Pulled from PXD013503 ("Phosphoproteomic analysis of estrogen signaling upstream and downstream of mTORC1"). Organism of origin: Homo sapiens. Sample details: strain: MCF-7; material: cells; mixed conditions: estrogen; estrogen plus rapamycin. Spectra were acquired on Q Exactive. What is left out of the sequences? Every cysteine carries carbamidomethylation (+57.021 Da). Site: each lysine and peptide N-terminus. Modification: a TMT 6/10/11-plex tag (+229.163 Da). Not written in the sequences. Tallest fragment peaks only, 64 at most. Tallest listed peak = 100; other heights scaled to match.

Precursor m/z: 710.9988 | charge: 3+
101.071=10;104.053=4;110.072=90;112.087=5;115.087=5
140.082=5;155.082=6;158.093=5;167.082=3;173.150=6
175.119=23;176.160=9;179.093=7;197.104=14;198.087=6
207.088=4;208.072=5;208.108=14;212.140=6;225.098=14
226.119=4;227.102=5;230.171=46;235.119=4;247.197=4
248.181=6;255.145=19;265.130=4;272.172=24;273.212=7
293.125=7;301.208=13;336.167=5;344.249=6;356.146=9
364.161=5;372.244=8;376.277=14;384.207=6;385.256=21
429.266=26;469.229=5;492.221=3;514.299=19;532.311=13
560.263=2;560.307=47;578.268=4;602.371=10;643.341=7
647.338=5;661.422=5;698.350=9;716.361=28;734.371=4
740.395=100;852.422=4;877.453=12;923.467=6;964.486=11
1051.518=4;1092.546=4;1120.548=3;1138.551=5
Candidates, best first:
#1 AAGMSS(+79.97)PGAQSHPEELPR | strong
Mods: phosphorylation on S6
Chemical formula: C83[13C]4H141N25[15N]O32PS
Monoisotopic mass: 2129.9768 Da
Precursor error: -1.0 ppm
Cleavages seen: 14 of 17
Protein match: Unconventional myosin-IXb (MYO9B, Q13459)
Fragment matches: 101.071 (imm Q), 104.053 (imm M), 110.072 (imm H), 112.087 (imm R-NH3), 155.082 (int(PG)), 158.093 (y1-NH3), 175.119 (y1), 197.104 (int(SH-CO)), 207.088 (int(SH-H2O)), 225.098 (int(SH)), 226.119 (int(PGA)), 227.102 (int(PE)), 230.171 (intact tag), 235.119 (int(HP)), 255.145 (y2-NH3), 272.172 (y2), 273.212 (a1), 301.208 (b1), 344.249 (a2), 356.146 (int(PEE)), 364.161 (int(HPE)), 372.244 (b2), 385.256 (y3), 429.266 (b3), 469.229 (int(PEEL)), 514.299 (y4), 532.311 (a4), 560.307 (b4), 578.268 (int(PGAQSH)), 643.341 (y5), 647.338 (b5), 716.361 (b6-H3PO4), 740.395 (y6), 877.453 (y7), 964.486 (y8), 1092.546 (y9)